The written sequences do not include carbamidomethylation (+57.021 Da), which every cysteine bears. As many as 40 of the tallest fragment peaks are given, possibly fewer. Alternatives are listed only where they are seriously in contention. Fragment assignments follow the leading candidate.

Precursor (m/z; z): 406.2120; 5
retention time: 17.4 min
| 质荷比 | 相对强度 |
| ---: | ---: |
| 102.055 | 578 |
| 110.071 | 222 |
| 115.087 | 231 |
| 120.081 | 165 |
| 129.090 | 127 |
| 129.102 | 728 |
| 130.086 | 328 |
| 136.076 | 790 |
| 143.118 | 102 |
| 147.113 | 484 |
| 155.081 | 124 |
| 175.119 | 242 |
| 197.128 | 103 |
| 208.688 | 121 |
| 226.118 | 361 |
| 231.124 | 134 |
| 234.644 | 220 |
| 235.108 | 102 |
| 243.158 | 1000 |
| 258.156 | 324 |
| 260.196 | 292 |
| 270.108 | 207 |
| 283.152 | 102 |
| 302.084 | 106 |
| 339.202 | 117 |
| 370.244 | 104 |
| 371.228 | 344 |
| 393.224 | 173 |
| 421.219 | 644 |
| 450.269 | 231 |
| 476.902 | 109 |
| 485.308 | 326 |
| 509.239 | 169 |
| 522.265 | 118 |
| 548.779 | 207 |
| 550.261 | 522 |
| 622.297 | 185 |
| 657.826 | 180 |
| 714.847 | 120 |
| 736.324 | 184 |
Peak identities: 147.113: y1, 260.196: y2, 485.308: y4, 243.158: y4^2+, 258.156: b2, 421.219: b3, 550.261: b4, 736.324: b6, 657.826: b11^2+, 714.847: b12^2+, 476.902: b12^3+, 129.102: y1-18, 130.086: y1-17, 370.244: y3-18, 371.228: y3-17, 234.644: y4-17^2+, 548.779: b9-18^2+, 393.224: a3, 522.265: a4, 226.118: int PQ, 339.202: int PQL, 102.055: immonium E, 110.071: immonium H, 136.076: immonium Y
Best match: RTYEEGLKHEANNPQLK
How sure: very strong
Could also be: none
Modified residues: none
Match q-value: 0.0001
From protein: Stress-induced-phosphoprotein 1 (STIP1, P31948)
Protein positions: 93-109
Species: Homo sapiens
Neutral mass: 2026.024 Da
Order taken from the database: R1-T2, E5-G6, L7-A11, P14-Q15

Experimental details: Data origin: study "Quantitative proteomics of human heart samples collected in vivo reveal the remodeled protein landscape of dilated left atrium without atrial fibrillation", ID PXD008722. Species sampled: Homo sapiens. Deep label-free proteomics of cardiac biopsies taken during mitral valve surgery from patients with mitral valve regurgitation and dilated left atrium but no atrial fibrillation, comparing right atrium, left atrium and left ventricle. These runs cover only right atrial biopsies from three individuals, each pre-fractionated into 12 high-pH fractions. Recorded for this sample: material: right atrium biopsy; clinical group: mitral valve regurgitation; fraction: 10. Protease for the digest: trypsin. Data were collected with HCD fragmentation on Q Exactive.